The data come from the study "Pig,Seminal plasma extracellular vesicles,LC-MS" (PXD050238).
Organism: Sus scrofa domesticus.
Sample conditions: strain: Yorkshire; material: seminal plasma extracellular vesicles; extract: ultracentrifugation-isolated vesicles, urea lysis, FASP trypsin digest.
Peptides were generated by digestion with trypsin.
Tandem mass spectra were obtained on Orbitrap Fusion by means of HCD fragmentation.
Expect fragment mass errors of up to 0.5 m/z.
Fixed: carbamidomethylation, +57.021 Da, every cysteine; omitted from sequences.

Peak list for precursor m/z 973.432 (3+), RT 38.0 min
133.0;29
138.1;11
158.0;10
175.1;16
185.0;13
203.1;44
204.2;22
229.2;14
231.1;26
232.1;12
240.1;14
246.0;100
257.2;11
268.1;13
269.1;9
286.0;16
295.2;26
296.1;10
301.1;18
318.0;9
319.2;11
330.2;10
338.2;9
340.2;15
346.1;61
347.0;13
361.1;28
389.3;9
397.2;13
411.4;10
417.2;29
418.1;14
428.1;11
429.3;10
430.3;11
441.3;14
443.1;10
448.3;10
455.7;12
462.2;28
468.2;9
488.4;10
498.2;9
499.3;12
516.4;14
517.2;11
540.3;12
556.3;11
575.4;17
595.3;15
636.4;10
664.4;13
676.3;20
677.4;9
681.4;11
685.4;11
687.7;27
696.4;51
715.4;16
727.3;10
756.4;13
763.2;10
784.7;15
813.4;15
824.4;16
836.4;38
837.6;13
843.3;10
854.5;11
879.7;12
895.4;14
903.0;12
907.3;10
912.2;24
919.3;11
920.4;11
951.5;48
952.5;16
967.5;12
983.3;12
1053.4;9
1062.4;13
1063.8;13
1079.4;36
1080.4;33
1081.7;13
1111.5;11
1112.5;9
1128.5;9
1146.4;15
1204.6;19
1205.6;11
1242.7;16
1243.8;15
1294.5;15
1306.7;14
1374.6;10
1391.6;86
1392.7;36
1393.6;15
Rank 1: MVDAPGGGAGPGLCASEPSQQDCTLTDAR
How sure: 0.99
PTMs: only the fixed ones | Calculated mass: 2917.2641 Da | Matched intensity: 47% | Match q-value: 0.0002 | Measured neutral mass: 2917.274 Da
Annotated peaks: y1 at 175.1, y2 at 246.0, y3 at 361.1, y4 at 462.2, y5 at 575.4, y6 at 676.3, y7 at 836.4, y8 at 951.5, y9 at 1079.4, y9++ at 540.3, y11 at 1294.5, y12 at 1391.6, y12++ at 696.4, y19++ at 1053.4, y22++ at 1146.4, b2 at 231.1, b3 at 346.1, b4 at 417.2, b8 at 685.4, b9 at 756.4, b10 at 813.4, y1-NH3 at 158.0, y12-NH3 at 1374.6, a2 at 203.1, y9-NH3 or b13-H2O at 1062.4, y6 M+1 at 677.4, y7 M+1 at 837.6, y8 M+1 at 952.5, y12 M+1 at 1392.7